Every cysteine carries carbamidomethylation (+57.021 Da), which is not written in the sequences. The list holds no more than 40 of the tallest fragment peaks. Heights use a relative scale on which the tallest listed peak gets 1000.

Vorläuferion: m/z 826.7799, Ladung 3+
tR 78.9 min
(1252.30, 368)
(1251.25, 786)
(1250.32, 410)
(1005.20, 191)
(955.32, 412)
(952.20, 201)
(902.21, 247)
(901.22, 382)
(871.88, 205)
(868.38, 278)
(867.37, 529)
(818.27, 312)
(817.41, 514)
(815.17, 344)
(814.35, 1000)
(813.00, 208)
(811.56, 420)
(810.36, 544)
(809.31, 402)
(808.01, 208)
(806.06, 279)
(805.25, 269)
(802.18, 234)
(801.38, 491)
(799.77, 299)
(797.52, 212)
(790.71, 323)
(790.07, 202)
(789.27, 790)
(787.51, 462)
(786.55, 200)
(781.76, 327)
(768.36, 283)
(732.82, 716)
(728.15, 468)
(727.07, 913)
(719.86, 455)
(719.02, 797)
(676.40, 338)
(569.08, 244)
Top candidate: NILEVGPENASQVILSSPVLNER
Match confidence: 0.90
PTMs: none | Monoisotopic mass: 2477.3126 Da | Cleavages seen: 7 of 22 | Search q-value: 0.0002 | Measured neutral mass: 2477.318 Da | Order not shown by the fragments: N1-E4, G6-V13, P18-R23
Matched peaks: b5 at 569.08; b13^2+ at 676.40; y6 at 727.07; y6 13C at 728.15; b14^2+ at 732.82; b15^2+ at 789.27; y15-NH3^2+ or y15-H2O^2+ at 805.25; y7 at 814.35; y7 13C at 815.17; b17-H2O^2+ at 867.37; y8 at 901.22; y8 13C at 902.21; y18^2+ at 955.32; y19^2+ at 1005.20

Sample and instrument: Digestion protease: trypsin. Fragmentation method: CID. Fragment m/z values are accurate only to about 0.5.